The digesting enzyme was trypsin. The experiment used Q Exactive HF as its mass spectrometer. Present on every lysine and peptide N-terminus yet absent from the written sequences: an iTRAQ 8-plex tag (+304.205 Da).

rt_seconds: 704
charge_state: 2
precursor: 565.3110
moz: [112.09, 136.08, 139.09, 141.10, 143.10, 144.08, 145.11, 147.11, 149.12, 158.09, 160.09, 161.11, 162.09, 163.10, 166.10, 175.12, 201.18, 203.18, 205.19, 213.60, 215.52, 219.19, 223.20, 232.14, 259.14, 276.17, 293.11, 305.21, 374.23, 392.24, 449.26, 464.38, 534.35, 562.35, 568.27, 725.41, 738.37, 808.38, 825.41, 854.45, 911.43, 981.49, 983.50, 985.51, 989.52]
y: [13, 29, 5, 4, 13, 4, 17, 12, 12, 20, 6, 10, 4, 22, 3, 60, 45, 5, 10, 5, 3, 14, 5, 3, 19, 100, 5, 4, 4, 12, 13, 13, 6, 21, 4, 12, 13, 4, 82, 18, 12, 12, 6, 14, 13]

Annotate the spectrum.
175.12: y(1), 276.17: y(2), 568.27: y(4), 738.37: y(6), 392.24: b(1), 449.26: b(2), 562.35: b(3), 725.41: b(4), 854.45: b(5), 158.09: y(1)-NH3, 259.14: y(2)-NH3, 534.35: a(3), 293.11: internal-YE, 112.09: imm R-NH3, 136.08: imm Y, 305.21: whole tag

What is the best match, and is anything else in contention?
SGIYETR
Confidence: 0.99

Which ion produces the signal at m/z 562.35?
m/z 562.35 is labelled b(3), which refers to the first 3 residues (SGI), charge 1+.